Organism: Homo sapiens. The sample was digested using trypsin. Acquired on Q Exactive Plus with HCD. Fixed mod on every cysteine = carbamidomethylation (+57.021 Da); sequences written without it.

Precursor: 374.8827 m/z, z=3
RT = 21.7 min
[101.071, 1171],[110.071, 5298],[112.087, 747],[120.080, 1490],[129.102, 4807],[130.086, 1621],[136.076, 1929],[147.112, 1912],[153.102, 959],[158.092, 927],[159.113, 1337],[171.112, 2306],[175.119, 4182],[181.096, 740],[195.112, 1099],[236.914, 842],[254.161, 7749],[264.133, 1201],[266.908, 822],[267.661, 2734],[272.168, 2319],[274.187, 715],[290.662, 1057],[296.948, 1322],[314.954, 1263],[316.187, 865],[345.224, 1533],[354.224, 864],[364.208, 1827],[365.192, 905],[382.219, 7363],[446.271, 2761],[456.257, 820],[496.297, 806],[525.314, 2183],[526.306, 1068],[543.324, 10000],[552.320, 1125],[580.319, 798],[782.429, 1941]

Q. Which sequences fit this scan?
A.
#1 RPQPTPTAVR (almost certain, 99%)

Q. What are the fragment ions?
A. Imm-Q 101.071, Imm-R-NH3 112.087, y1-NH3 158.092, internal AV 171.112, y1 175.119, b2 254.161, y5++ 272.168, y2 274.187, b5++ 290.662, y3 345.224, a3 354.224, b3-H2O 364.208, b3-NH3 365.192, b3 382.219, y4 446.271, y5-H2O 525.314, y5 543.324, b5 580.319